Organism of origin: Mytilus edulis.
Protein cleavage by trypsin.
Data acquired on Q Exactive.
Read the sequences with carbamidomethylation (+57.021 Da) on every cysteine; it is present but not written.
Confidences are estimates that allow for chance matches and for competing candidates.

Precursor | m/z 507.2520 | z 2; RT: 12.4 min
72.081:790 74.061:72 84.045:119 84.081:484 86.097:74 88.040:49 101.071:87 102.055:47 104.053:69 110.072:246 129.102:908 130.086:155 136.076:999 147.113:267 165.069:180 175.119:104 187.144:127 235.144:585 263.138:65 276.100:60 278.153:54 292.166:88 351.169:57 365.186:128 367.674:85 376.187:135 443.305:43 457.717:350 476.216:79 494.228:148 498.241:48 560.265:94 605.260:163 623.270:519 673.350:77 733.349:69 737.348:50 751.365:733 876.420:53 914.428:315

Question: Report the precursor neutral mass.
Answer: 1012.489 Da, the result of (m/z minus 1.00728) times 2.

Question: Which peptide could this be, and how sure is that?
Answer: VYKEESMK
P(correct): 99%
Alternative assignments: none found

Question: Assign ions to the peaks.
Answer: 147.11 [y1]; 278.15 [y2]; 365.19 [y3]; 494.23 [y4]; 623.27 [y5]; 751.37 [y6]; 376.19 [y6++]; 914.43 [y7]; 457.72 [y7++]; 263.14 [b2]; 129.10 [y1-H2O]; 130.09 [y1-NH3]; 476.22 [y4-H2O]; 605.26 [y5-H2O]; 733.35 [y6-H2O]; 367.67 [y6-NH3++]; 235.14 [a2]; 498.24 [prec-H2O++]; 292.17 [int YK]; 72.08 [V immonium]; 84.05 [E-H2O immonium]; 84.08 [K-NH3 immonium]; 102.06 [E immonium]; 104.05 [M immonium]; 136.08 [Y immonium]

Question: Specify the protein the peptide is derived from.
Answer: Large ribosomal subunit protein uL5 (MEDL_13007, A0A8S3QSS3), residues 147 to 154.

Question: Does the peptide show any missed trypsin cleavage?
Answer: Yes; the enzyme missed 1, after K3.

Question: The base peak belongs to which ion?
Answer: The signal at m/z 136.076 corresponds to Y immonium, namely the immonium ion of tyrosine.